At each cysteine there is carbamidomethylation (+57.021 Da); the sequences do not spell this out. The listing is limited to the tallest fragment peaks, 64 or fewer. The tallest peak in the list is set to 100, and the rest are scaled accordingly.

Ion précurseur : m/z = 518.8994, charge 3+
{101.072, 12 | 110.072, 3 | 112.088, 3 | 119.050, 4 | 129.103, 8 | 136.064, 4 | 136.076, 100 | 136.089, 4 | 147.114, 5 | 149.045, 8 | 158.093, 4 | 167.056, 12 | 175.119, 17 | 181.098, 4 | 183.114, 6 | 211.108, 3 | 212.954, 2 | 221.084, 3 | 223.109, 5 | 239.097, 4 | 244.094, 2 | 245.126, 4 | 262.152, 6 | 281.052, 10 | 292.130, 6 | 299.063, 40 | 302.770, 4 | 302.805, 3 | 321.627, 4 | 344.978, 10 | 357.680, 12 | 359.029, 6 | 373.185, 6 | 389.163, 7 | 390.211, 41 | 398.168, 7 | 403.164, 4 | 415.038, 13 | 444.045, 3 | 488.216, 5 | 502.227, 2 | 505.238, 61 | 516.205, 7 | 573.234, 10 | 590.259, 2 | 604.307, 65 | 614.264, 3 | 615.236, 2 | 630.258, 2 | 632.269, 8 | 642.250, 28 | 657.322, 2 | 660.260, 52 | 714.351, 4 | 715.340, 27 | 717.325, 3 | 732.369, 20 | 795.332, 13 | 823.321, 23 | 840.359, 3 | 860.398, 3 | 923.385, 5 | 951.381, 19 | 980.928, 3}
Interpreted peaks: 175.119: y1 +R; 262.152: y2 +S; 390.211: y3 +Q; 505.238: y4 +D; 604.307: y5 +V; 732.369: y6 +Q; 516.205: b4; 573.234: b5 +G; 660.260: b6 +S; 823.321: b7 +Y; 951.381: b8 +Q; 158.093: y1-NH3; 245.126: y2-NH3; 373.185: y3-NH3; 488.216: y4-NH3; 714.351: y6-H2O; 715.340: y6-NH3; 357.680: y6-H2O^2; 642.250: b6-H2O; 321.627: b6-H2O^2; 403.164: b7-H2O^2; 632.269: a6; 795.332: a7; 923.385: a8; 244.094: internal DQ; 292.130: internal YQ; 101.072: Q immonium; 112.088: R-NH3 immonium; 136.076: Y immonium
Top hit: N(+0.98)RDEGSYQVDQSR (0.98)
Chemical formula: C61H95N21O27; Calculated mass: 1553.6706 Da; Matched intensity: 74%; Bonds covered: 9 of 12; Order not fixed by the main ion series: N1-E4

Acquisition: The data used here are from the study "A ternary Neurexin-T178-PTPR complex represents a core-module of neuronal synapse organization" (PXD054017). Species listed for the study: Mus musculus and Rattus norvegicus. Peptides were generated by digestion with trypsin. Fragmentation used: HCD.